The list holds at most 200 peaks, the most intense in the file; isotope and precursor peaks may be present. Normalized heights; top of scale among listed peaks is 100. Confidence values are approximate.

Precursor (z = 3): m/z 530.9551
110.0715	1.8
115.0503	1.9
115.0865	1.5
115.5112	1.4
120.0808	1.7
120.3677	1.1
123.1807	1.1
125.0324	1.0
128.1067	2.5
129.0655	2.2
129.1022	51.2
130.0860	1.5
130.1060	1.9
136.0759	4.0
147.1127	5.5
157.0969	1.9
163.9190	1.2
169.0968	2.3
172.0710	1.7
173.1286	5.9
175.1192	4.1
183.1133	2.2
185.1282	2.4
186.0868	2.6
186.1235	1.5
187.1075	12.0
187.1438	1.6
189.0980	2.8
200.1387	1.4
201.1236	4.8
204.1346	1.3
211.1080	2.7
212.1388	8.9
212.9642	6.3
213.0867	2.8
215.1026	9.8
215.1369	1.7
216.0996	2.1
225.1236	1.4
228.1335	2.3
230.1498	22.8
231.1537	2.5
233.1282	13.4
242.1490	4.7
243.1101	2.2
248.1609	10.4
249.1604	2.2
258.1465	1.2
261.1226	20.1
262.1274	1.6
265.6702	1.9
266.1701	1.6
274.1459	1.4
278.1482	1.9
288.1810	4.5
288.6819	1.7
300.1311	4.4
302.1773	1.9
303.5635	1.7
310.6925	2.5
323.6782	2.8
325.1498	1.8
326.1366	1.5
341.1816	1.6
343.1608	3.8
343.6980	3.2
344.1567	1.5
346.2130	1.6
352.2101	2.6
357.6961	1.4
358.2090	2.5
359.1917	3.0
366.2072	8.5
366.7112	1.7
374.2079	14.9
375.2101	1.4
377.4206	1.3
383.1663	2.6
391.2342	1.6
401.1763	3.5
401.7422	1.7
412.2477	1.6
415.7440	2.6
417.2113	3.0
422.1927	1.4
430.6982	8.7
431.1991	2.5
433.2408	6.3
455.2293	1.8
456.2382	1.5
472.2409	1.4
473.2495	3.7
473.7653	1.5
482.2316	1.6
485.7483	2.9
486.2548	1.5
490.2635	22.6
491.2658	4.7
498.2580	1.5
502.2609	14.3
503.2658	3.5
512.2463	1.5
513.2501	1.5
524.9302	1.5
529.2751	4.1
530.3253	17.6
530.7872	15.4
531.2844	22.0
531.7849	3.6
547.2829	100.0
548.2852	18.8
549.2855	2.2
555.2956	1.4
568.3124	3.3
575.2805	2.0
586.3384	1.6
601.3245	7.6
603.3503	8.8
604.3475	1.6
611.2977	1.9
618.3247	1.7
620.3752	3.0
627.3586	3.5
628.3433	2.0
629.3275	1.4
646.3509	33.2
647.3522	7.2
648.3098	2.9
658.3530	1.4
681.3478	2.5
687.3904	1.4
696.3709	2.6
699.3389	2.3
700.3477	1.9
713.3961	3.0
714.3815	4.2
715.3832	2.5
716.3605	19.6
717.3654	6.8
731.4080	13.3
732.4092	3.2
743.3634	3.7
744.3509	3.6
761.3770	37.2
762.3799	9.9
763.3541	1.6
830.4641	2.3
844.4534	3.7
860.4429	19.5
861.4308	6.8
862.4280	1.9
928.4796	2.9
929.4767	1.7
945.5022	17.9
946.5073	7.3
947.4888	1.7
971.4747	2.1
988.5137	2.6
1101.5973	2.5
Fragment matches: 115.0503 internal GG, 129.1022 y1-H2O+, 130.0860 y1-NH3+, 130.1060 y1-H2O+ M+1, 136.0759 Y immonium, 147.1127 y1+, 157.0969 internal VG, 172.0710 internal GGG, 186.0868 internal GQ, 187.1075 internal VD-CO, 200.1387 internal QV-CO, 212.1388 b2-H2O+, 215.1026 internal VD, 228.1335 internal QV, 230.1498 b2+, 231.1537 b2+ M+1, 233.1282 internal PY-CO, 242.1490 internal IQ, 243.1101 internal GGQ, 248.1609 y2+, 261.1226 internal PY, 262.1274 internal PY M+1, 274.1459 y6++, 300.1311 internal GGGQ, 302.1773 b5++, 323.6782 y7++, 343.1608 internal QVD, 344.1567 internal GGQT, 357.6961 b6-NH3++, 358.2090 y3-H2O+, 359.1917 y3-NH3+, 366.2072 b6++, 366.7112 b6++ M+1, 374.2079 internal PYI, 375.2101 internal PYI M+1, 415.7440 b7++, 433.2408 y4+, 473.2495 b8++, 485.7483 y10-H2O++, 486.2548 y10-H2O++ M+1, 490.2635 b4+, 491.2658 b4+ M+1, 529.2751 y6-H2O+, 547.2829 y6+, 548.2852 y6+ M+1, 549.2855 y6+ M+2, 603.3503 b5+, 628.3433 y7-H2O+, 629.3275 y7-NH3+, 646.3509 y7+, 647.3522 y7+ M+1, 681.3478 y13++, 713.3961 b6-H2O+, 714.3815 b6-NH3+, 715.3832 b6-NH3+ M+1, 716.3605 internal PYIQVD, 717.3654 internal PYIQVD M+1, 731.4080 b6+, 732.4092 b6+ M+1, 743.3634 y8-H2O+, 744.3509 y8-NH3+, 761.3770 y8+, 762.3799 y8+ M+1, 830.4641 b7+, 860.4429 y9+, 928.4796 b8-NH3+, 929.4767 b8-NH3+ M+1, 945.5022 b8+, 946.5073 b8+ M+1, 971.4747 y10-NH3+, 988.5137 y10+, 1101.5973 b10+
Assignment: TKPYIQVDVGGGQTK
Match probability: 99%
Formula: C70H115N19O23
Precursor error: +1.3 ppm
Explained intensity: 70%
Backbone bonds with an ion: 11 of 14
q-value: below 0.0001
Order not fixed by the main ion series: T1-K2, P3-Y4, G12-Q13

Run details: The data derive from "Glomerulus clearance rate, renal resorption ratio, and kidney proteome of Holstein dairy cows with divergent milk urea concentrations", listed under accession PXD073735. Source organism: Bos taurus. Conditions of this sample: strain: German Holstein; material: kidney cortex and medulla; medium: total mixed ration, 15% crude protein. The digesting enzyme was trypsin. Tandem mass spectra were obtained on Q Exactive HF.